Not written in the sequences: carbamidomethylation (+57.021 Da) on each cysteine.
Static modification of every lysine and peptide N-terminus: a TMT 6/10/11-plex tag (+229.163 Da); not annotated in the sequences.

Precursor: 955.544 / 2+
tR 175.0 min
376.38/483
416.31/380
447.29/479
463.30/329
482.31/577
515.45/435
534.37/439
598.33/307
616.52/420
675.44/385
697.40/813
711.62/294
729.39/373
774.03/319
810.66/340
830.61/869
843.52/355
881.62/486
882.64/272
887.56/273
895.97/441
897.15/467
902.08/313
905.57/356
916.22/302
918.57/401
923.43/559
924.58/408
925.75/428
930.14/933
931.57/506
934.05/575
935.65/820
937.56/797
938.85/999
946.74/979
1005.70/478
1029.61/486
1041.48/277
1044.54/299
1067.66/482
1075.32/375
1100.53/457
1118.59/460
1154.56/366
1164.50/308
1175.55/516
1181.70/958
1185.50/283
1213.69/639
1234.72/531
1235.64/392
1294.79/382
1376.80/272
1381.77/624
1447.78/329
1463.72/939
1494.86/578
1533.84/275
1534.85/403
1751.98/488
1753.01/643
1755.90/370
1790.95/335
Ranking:
1) WLSINGEAIYASK, high
PTMs: only the fixed ones | Backbone bonds with an ion: 11 of 12 | Protein match: Tissue alpha-L-fucosidase (FUCA1, P04066) | Position in protein: 361-373 | Taxon: Homo sapiens | Precursor neutral mass: 1909.073 Da
Peak annotations: 376.38 = y1 | 463.30 = y2 | 534.37 = y3 | 697.40 = y4 | 810.66 = y5 | 881.62 = y6 | 1067.66 = y8 | 1181.70 = y9 | 1294.79 = y10 | 1381.77 = y11 | 1494.86 = y12 | 416.31 = b1 | 616.52 = b3 | 729.39 = b4 | 843.52 = b5 | 1029.61 = b7 | 1213.69 = b9 | 1376.80 = b10 | 1447.78 = b11 | 1534.85 = b12 | 711.62 = b4-H2O | 946.74 = precursor-H2O++ | 882.64 = y6 iso1

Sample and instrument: The sample was obtained from Homo sapiens. Sample conditions: run type: fraction series; strain: Jurkat; material: cells; health: T-cell acute lymphoblastic leukemia cell line; time: 4 hours; tmt channels: vehicle (DMSO) x3, ALV1 1 µM, ALV2 1 µM; fraction: 24. Enzymatic digestion was performed using trypsin. Recorded with CID fragmentation (instrument: Orbitrap Fusion Lumos). Fragment masses are of low resolution, good to about 0.5 m/z.